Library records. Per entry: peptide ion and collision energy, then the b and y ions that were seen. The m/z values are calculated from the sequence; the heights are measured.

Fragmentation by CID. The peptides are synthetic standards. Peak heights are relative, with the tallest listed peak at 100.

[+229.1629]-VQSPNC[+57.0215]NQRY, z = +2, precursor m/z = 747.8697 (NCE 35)
MZ 329.24 INT 44.2 b1
MZ 338.18 INT 2.3 y2
MZ 457.30 INT 53.5 b2
MZ 466.24 INT 4.7 y3
MZ 544.33 INT 48.8 b3
MZ 580.28 INT 9.3 y4
MZ 641.38 INT 2.3 b4
MZ 657.33 INT 100.0 b9 2+
MZ 740.31 INT 51.2 y5
MZ 755.42 INT 14.0 b5
MZ 854.36 INT 2.3 y6
MZ 915.46 INT 14.0 b6
MZ 951.41 INT 51.2 y7
MZ 1029.50 INT 16.3 b7
MZ 1038.44 INT 44.2 y8
MZ 1157.56 INT 9.3 b8
MZ 1166.50 INT 60.4 y9

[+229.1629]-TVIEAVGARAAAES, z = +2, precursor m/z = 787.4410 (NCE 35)
MZ 331.22 INT 13.0 b1
MZ 430.29 INT 20.0 b2
MZ 543.37 INT 16.0 b3
MZ 563.84 INT 17.0 b9 2+
MZ 572.80 INT 1.0 y12 2+
MZ 599.36 INT 6.0 b10 2+
MZ 604.30 INT 3.0 y6
MZ 634.88 INT 15.0 b11 2+
MZ 670.40 INT 20.0 b12 2+
MZ 672.41 INT 34.0 b4
MZ 675.34 INT 4.0 y7
MZ 732.36 INT 21.0 y8
MZ 734.92 INT 100.0 b13 2+
MZ 743.45 INT 47.0 b5
MZ 831.43 INT 12.0 y9
MZ 842.52 INT 25.0 b6
MZ 899.54 INT 8.0 b7
MZ 902.47 INT 35.0 y10
MZ 970.58 INT 6.0 b8
MZ 1031.51 INT 24.0 y11
MZ 1126.68 INT 2.0 b9
MZ 1144.60 INT 27.0 y12
MZ 1243.66 INT 18.0 y13
MZ 1268.75 INT 1.0 b11
MZ 1339.79 INT 1.0 b12

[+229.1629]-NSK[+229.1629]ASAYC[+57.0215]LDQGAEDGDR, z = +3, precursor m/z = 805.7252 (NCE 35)
MZ 347.17 INT 12.1 y3
MZ 394.76 INT 1.0 b3 2+
MZ 430.27 INT 3.0 b4 2+
MZ 462.19 INT 3.0 y4
MZ 473.79 INT 4.0 b5 2+
MZ 509.31 INT 7.1 b6 2+
MZ 591.24 INT 10.1 y5
MZ 618.25 INT 2.0 y11 2+
MZ 662.27 INT 4.0 y6
MZ 670.86 INT 14.1 b8 2+
MZ 699.78 INT 7.1 y12 2+
MZ 719.30 INT 10.1 y7
MZ 727.40 INT 6.1 b9 2+
MZ 735.30 INT 5.1 y13 2+
MZ 778.82 INT 19.2 y14 2+
MZ 784.91 INT 100.0 b10 2+
MZ 788.50 INT 20.2 b3
MZ 847.35 INT 11.1 y8
MZ 848.94 INT 14.1 b11 2+
MZ 859.54 INT 2.0 b4
MZ 877.45 INT 7.1 b12 2+
MZ 912.97 INT 5.1 b13 2+
MZ 946.57 INT 1.0 b5
MZ 962.38 INT 7.1 y9
MZ 977.49 INT 8.1 b14 2+
MZ 992.97 INT 2.0 y16 2+
MZ 1017.61 INT 2.0 b6
MZ 1035.00 INT 41.4 b15 2+
MZ 1036.48 INT 15.1 y17 2+
MZ 1075.47 INT 6.1 y10
MZ 1121.03 INT 14.1 b17 2+
MZ 1180.67 INT 3.0 b7
MZ 1235.50 INT 3.0 y11
MZ 1340.70 INT 1.0 b8
MZ 1398.56 INT 2.0 y12
MZ 1453.79 INT 2.0 b9

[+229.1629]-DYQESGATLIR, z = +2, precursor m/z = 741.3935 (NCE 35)
MZ 288.20 INT 3.2 y2
MZ 345.20 INT 87.1 b1
MZ 401.29 INT 6.5 y3
MZ 502.33 INT 6.5 y4
MZ 508.26 INT 29.0 b2
MZ 573.37 INT 9.7 y5
MZ 630.39 INT 22.6 y6
MZ 636.32 INT 67.7 b3
MZ 717.43 INT 100.0 y7
MZ 765.36 INT 77.4 b4
MZ 846.47 INT 32.3 y8
MZ 852.39 INT 29.0 b5
MZ 909.42 INT 25.8 b6
MZ 974.53 INT 48.4 y9
MZ 980.45 INT 38.7 b7
MZ 1081.50 INT 35.5 b8
MZ 1137.59 INT 96.8 y10
MZ 1194.58 INT 32.3 b9
MZ 1307.67 INT 48.4 b10

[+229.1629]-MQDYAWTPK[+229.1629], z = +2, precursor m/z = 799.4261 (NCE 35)
MZ 376.28 INT 3.0 y1
MZ 473.33 INT 6.0 y2
MZ 574.38 INT 2.0 y3
MZ 604.30 INT 6.0 b3
MZ 760.46 INT 2.0 y4
MZ 767.36 INT 100.0 b4
MZ 838.40 INT 2.0 b5
MZ 994.56 INT 4.0 y6
MZ 1024.48 INT 2.0 b6
MZ 1125.52 INT 2.0 b7

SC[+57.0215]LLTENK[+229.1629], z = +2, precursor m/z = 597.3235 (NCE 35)
MZ 248.07 INT 54.0 b2
MZ 361.15 INT 47.0 b3
MZ 376.28 INT 62.0 y1
MZ 417.25 INT 1.0 y5 2+
MZ 473.79 INT 25.0 y6 2+
MZ 474.24 INT 40.0 b4
MZ 490.32 INT 79.0 y2
MZ 553.81 INT 28.0 y7 2+
MZ 575.29 INT 91.0 b5
MZ 619.36 INT 68.0 y3
MZ 704.33 INT 38.0 b6
MZ 720.41 INT 100.0 y4
MZ 818.37 INT 30.0 b7
MZ 833.49 INT 45.0 y5
MZ 946.58 INT 25.0 y6

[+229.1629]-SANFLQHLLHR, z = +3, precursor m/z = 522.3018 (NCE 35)
MZ 175.12 INT 22.0 y1
MZ 312.18 INT 24.0 y2
MZ 317.20 INT 3.0 b1
MZ 338.21 INT 46.0 y5 2+
MZ 388.24 INT 5.0 b2
MZ 402.24 INT 4.0 y6 2+
MZ 425.26 INT 82.0 y3
MZ 458.78 INT 12.0 y7 2+
MZ 502.28 INT 75.0 b3
MZ 514.28 INT 66.0 b7 2+
MZ 532.31 INT 2.0 y8 2+
MZ 538.35 INT 74.0 y4
MZ 570.82 INT 82.0 b8 2+
MZ 589.33 INT 3.0 y9 2+
MZ 624.85 INT 4.0 y10 2+
MZ 627.36 INT 64.0 b9 2+
MZ 649.35 INT 100.0 b4
MZ 675.40 INT 89.0 y5
MZ 695.89 INT 55.0 b10 2+
MZ 762.43 INT 43.0 b5
MZ 803.46 INT 48.0 y6
MZ 890.49 INT 56.0 b6
MZ 916.55 INT 2.0 y7
MZ 1027.55 INT 1.0 b7

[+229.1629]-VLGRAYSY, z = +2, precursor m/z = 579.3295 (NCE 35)
MZ 182.08 INT 11.0 y1
MZ 269.11 INT 27.0 y2
MZ 328.23 INT 51.0 b4 2+
MZ 329.24 INT 46.0 b1
MZ 330.16 INT 5.0 y5 2+
MZ 358.67 INT 2.0 y6 2+
MZ 363.74 INT 16.0 b5 2+
MZ 415.21 INT 2.0 y7 2+
MZ 432.18 INT 4.0 y3
MZ 442.32 INT 26.0 b2
MZ 445.28 INT 38.0 b6 2+
MZ 488.79 INT 99.0 b7 2+
MZ 499.34 INT 21.0 b3
MZ 503.21 INT 1.0 y4
MZ 655.45 INT 4.0 b4
MZ 659.31 INT 3.0 y5
MZ 716.34 INT 34.0 y6
MZ 726.48 INT 2.0 b5
MZ 829.42 INT 100.0 y7
MZ 889.55 INT 7.0 b6
MZ 976.58 INT 4.0 b7

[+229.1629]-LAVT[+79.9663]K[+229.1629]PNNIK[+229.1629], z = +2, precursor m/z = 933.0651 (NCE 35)
MZ 343.25 INT 1.0 b1
MZ 376.28 INT 6.0 y1
MZ 414.29 INT 2.0 b2
MZ 489.36 INT 1.0 y2
MZ 513.36 INT 2.0 b3
MZ 586.38 INT 2.0 y6 2+
MZ 603.40 INT 1.0 y3
MZ 676.89 INT 2.0 y7 2+
MZ 688.89 INT 1.0 b8 2+
MZ 726.42 INT 3.0 y8 2+
MZ 745.43 INT 100.0 b9 2+
MZ 761.94 INT 2.0 y9 2+
MZ 814.50 INT 8.0 y5
MZ 1171.76 INT 11.0 y6
MZ 1489.85 INT 1.0 b9

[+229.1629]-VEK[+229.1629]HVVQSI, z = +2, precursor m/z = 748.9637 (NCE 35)
MZ 329.24 INT 5.0 b1
MZ 458.28 INT 8.0 b2
MZ 476.80 INT 39.0 b4 2+
MZ 526.34 INT 57.0 b5 2+
MZ 575.87 INT 80.0 b6 2+
MZ 584.85 INT 5.0 y8 2+
MZ 639.90 INT 100.0 b7 2+
MZ 682.39 INT 8.0 y6
MZ 683.42 INT 30.0 b8 2+
MZ 815.54 INT 6.0 b3
MZ 952.60 INT 5.0 b4
MZ 1039.65 INT 9.0 y7
MZ 1051.67 INT 5.0 b5
MZ 1150.73 INT 8.0 b6
MZ 1168.69 INT 7.0 y8

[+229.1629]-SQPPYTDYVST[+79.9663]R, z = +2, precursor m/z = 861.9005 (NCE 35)
MZ 317.20 INT 11.0 b1
MZ 356.13 INT 10.0 y2
MZ 443.16 INT 3.0 y3
MZ 445.26 INT 55.0 b2
MZ 542.31 INT 7.0 b3
MZ 591.25 INT 3.0 y9 2+
MZ 703.80 INT 2.0 y11 2+
MZ 705.30 INT 56.0 y5
MZ 802.43 INT 9.0 b5
MZ 820.32 INT 18.0 y6
MZ 903.48 INT 11.0 b6
MZ 921.37 INT 6.0 y7
MZ 1018.50 INT 100.0 b7
MZ 1084.43 INT 4.0 y8
MZ 1181.57 INT 27.0 b8
MZ 1278.54 INT 34.0 y10
MZ 1280.64 INT 18.0 b9
MZ 1367.67 INT 6.0 b10
MZ 1548.68 INT 11.0 b11

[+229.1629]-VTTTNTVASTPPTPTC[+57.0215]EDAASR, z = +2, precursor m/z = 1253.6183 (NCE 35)
MZ 404.23 INT 4.0 y4
MZ 430.29 INT 1.0 b2
MZ 531.33 INT 1.0 b3
MZ 746.42 INT 6.0 b5
MZ 808.33 INT 1.0 y7
MZ 847.47 INT 8.0 b6
MZ 946.54 INT 16.0 b7
MZ 1006.43 INT 10.0 y9
MZ 1017.58 INT 19.0 b8
MZ 1089.50 INT 2.0 y21 2+
MZ 1104.61 INT 15.0 b9
MZ 1107.47 INT 4.0 y10
MZ 1204.53 INT 14.0 y11
MZ 1205.66 INT 30.0 b10
MZ 1301.58 INT 100.0 y12
MZ 1302.71 INT 25.0 b11
MZ 1402.63 INT 17.0 y13
MZ 1489.66 INT 13.0 y14
MZ 1500.81 INT 4.0 b13
MZ 1560.70 INT 17.0 y15
MZ 1659.76 INT 2.0 y16
MZ 1760.81 INT 6.0 y17
MZ 1874.85 INT 5.0 y18
MZ 1975.90 INT 2.0 y19

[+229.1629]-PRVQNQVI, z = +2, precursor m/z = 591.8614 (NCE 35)
MZ 231.17 INT 2.0 y2
MZ 355.73 INT 2.0 b4 2+
MZ 412.75 INT 10.0 b5 2+
MZ 476.78 INT 100.0 b6 2+
MZ 526.31 INT 87.0 b7 2+
MZ 582.39 INT 13.0 b3
MZ 710.45 INT 5.0 b4
MZ 824.49 INT 5.0 b5
MZ 952.55 INT 10.0 b6
MZ 1051.62 INT 2.0 b7